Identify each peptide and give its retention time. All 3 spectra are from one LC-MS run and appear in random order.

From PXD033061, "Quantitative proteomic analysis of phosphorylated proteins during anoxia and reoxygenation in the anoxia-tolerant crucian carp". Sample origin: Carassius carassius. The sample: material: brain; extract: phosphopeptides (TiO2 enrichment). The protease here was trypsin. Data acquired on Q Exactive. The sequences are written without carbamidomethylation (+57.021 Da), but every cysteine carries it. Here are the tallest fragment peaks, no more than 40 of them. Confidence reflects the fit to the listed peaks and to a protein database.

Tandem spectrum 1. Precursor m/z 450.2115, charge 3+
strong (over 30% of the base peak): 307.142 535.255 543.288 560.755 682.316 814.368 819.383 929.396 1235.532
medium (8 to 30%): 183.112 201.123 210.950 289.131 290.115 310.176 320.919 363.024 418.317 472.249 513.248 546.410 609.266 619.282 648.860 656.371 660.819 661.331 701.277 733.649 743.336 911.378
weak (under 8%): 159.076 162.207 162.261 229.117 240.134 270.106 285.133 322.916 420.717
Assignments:
201.123	a2
229.117	b2
285.133	HF internal
289.131	y2-18
290.115	y2-17
307.142	y2
535.255	y4
560.755	y9^2
609.266	y10-18^2
682.316	y5
814.368	b7
819.383	y6
1235.532	y10
Suggested sequence: LDATEHFLDCK - very strong, 99%
Recorded at 52.0 min

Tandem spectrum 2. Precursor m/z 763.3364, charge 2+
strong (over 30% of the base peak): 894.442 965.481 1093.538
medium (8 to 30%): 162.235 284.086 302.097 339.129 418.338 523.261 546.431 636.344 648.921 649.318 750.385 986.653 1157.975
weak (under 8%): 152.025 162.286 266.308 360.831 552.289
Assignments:
284.086	b3-18
302.097	b3
523.261	y4
636.344	y5
750.385	y6
894.442	y8
965.481	y9
1093.538	y10
Suggested sequence: EGDMQAGSNLSFNR - very strong, 99%
Recorded at 54.1 min

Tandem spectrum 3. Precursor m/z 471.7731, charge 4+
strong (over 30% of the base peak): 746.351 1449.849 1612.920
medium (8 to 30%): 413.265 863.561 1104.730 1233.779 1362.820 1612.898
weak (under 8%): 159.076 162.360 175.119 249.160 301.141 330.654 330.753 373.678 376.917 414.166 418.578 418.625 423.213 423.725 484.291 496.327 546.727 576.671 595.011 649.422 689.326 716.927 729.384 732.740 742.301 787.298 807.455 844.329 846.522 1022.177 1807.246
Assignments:
159.076	b2
175.119	y1
496.327	y8^2
595.011	y15^3
846.522	y7-17
863.561	y7
1104.730	y9
1233.779	y10
1362.820	y11
1449.849	y12
1612.920	y13
Suggested sequence: TGLYSEELKPRPPLKR - very strong, 99%
Recorded at 34.2 min